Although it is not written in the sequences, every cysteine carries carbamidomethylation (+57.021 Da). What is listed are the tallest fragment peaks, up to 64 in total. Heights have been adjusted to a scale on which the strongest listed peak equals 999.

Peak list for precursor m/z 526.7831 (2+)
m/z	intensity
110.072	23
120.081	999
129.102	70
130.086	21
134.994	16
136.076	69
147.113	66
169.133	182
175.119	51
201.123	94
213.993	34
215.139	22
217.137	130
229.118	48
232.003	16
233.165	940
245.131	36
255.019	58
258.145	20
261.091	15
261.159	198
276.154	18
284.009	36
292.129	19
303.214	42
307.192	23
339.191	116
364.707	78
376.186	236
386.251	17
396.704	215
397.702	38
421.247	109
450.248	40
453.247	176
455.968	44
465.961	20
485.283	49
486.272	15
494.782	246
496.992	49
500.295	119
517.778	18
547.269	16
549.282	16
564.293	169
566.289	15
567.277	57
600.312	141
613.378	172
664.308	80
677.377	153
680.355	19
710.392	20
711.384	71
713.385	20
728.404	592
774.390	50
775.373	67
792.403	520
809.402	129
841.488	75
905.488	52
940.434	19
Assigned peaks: y1 = 147.113; y2 = 303.214; y3 = 450.248; y4 = 564.293; y5 = 677.377; y5^2 = 339.191; y6 = 792.403; y6^2 = 396.704; y7 = 905.488; y7^2 = 453.247; b2 = 261.159; b3 = 376.186; y1-H2O = 129.102; y1-NH3 = 130.086; y3-CH4SO = 386.251; y4-CH4SO = 500.295; y4-NH3 = 547.269; y5-CH4SO = 613.378; y5-CH4SO^2 = 307.192; y6-CH4SO = 728.404; y6-H2O = 774.390; y6-NH3 = 775.373; y6-CH4SO^2 = 364.707; y7-CH4SO = 841.488; y7-CH4SO^2 = 421.247; a2 = 233.165; precursor-CH4SO^2 = 494.782; precursor-H2O^2 = 517.778; LD-CO internal = 201.123; LD internal = 229.118; immonium F = 120.081
Likeliest peptide: FLDLNM[+15.9949]RK, probability 0.99
Modified residues: oxidation on M6
Formula: C46H77N13O13S
Monoisotopic mass: 1051.5485 Da
Precursor mass error: +3.0 ppm
Bonds covered: 7 of 7
Species: Homo sapiens
Precursor neutral mass: 1051.552 Da
Order not fixed by the main ion series: none

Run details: In terms of species, the sample is from Homo sapiens. The technique used to fragment the peptides was HCD.